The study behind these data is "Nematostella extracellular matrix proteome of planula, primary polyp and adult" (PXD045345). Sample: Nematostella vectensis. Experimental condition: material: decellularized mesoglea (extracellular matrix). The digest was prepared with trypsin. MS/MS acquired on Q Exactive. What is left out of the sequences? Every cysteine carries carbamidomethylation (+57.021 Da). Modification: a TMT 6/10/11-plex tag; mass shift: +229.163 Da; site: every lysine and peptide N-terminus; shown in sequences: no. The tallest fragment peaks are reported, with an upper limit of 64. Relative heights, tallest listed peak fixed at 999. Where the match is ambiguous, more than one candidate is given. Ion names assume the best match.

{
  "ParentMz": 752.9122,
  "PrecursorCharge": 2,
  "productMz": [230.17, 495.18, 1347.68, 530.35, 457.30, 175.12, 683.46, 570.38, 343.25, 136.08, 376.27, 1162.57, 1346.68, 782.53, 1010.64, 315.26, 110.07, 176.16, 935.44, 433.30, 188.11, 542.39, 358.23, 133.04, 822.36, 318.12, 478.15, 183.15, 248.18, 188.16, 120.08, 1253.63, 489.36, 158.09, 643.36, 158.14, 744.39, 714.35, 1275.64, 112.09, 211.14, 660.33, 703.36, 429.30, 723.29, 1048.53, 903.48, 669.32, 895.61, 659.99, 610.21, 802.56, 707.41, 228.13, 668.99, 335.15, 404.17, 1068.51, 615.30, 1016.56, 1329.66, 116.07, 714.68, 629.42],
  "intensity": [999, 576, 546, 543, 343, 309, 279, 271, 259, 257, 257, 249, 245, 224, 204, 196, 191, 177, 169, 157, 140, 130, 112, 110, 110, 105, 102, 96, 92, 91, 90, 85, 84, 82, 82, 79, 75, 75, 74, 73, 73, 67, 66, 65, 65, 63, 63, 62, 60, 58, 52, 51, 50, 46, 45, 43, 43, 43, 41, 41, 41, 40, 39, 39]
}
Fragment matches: y1 175.12, y2 335.15, y3 495.18, y4 610.21, y5 723.29, y6 822.36, y7 935.44, y8 1048.53, y9 1162.57, b1 343.25, b2 457.30, b3 570.38, b4 683.46, b5 782.53, b6 895.61, b7 1010.64, y1-NH3 158.09, y2-NH3 318.12, y3-NH3 478.15, a1 315.26, a2 429.30, a3 542.39, precursor-NH3^2 744.39, int. NI 228.13, Imm-R-NH3 112.09, Imm-C(cam) 133.04, whole tag 230.17
Match: LNIIVLDCCR (confidence 0.99)
Chemical formula: C61[13C]4H114N17[15N]O18S2 | Monoisotopic mass: 1503.8104 Da | Precursor mass error: -0.4 ppm | Cleavages seen: 9 of 9